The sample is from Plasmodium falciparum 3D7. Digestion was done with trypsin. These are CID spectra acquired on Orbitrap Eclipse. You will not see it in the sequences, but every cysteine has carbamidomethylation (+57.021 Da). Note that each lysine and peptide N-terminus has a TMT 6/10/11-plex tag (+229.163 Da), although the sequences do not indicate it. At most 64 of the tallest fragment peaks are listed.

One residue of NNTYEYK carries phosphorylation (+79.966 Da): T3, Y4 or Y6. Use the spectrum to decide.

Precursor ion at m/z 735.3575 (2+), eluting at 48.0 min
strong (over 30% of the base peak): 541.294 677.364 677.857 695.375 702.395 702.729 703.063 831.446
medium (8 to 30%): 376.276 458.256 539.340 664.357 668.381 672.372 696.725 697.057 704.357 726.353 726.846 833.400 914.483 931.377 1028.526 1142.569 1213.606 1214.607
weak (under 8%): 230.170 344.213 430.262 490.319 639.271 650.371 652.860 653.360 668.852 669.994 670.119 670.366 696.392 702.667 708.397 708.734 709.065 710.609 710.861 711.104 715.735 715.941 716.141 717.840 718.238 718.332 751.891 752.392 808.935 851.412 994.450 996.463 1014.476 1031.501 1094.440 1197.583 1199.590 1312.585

ion(s): b3 at 639.271 and y4 at 831.446 | fits: T3 | does not fit: Y4. Supporting ion data: y2 at 539.340, y3 at 668.381 and y4 at 831.446. Fit: T3, not Y6. The position is T3, as in NNT(ph)YEYK.

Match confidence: very strong, 99%
Labelled peaks: 376.276 is y1 +K, 539.340 is y2 +Y, 668.381 is y3 +E, 831.446 is y4 +Y, 344.213 is b1 +N, 458.256 is b2 +N, 639.271 is b3 +T(ph), 931.377 is b5 +YE, 1094.440 is b6 +Y, 650.371 is y3-H2O, 914.483 is y5-H3PO4, 994.450 is y5-H2O, 1028.526 is y6-H3PO4, 541.294 is b3-H3PO4, 704.357 is b4-H3PO4, 833.400 is b5-H3PO4, 996.463 is b6-H3PO4, 430.262 is a2, 726.353 is parent-H2O^2, 726.846 is parent-NH3^2, 230.170 is intact tag